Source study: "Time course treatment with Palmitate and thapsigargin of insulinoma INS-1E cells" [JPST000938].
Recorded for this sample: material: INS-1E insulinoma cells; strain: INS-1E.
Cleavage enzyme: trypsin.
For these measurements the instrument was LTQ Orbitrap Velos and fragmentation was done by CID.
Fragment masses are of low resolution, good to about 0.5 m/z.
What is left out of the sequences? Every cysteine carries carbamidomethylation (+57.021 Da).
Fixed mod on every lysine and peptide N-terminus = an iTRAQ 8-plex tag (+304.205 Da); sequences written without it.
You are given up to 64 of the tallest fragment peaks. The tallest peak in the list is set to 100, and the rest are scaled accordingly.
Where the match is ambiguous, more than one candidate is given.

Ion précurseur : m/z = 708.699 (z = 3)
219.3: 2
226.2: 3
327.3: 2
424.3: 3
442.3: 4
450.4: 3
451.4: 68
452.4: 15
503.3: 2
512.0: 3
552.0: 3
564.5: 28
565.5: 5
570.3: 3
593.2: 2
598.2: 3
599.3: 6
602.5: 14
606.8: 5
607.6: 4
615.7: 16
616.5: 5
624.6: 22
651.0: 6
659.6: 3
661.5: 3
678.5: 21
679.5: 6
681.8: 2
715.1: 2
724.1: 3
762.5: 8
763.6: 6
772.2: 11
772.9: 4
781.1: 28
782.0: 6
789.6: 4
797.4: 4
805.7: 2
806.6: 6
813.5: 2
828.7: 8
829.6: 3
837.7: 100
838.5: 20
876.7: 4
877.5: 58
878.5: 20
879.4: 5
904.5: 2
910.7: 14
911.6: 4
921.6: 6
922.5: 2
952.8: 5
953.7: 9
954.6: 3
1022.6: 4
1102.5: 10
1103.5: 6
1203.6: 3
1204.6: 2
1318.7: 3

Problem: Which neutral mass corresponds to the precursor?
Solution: 2123.075 Da, calculated as (m/z − 1.00728) × 3.

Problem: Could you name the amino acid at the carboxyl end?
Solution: That is lysine (K).

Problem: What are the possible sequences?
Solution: FM(+15.99)YDPQTDQNIK - 0.99

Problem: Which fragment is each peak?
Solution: [(424.3, "a1+"), (451.4, "y1+"), (512.0, "y6++"), (564.5, "y2+"), (565.5, "y2+ 13C"), (602.5, "b7++"), (615.7, "y8-H2O++"), (624.6, "y8++"), (661.5, "y3-NH3+"), (678.5, "y3+"), (679.5, "y3+ 13C"), (762.5, "b3+"), (772.2, "b10-H2O++"), (781.1, "b10++"), (789.6, "y4-NH3+"), (806.6, "y4+"), (828.7, "b11-H2O++ or y11-NH3++"), (837.7, "b11++"), (877.5, "b4+"), (878.5, "b4+ 13C"), (904.5, "y5-NH3+"), (921.6, "y5+"), (922.5, "y5+ 13C"), (1022.6, "y6+"), (1102.5, "b6+"), (1103.5, "b6+ 13C"), (1203.6, "b7+"), (1204.6, "b7+ 13C"), (1318.7, "b8+")]

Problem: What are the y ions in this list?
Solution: y1, y2, y3, y4, y5, y6 and y8.

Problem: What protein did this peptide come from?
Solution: Ubiquitin carboxyl-terminal hydrolase 7 (Usp7, Q4VSI4, Rattus norvegicus), residues 410 to 421.

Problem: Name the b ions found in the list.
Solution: b3, b4, b6, b7, b8, b10 and b11.

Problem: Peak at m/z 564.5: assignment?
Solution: m/z 564.5 is identified as y2+, representing the last 2 residues (IK), charge 1+.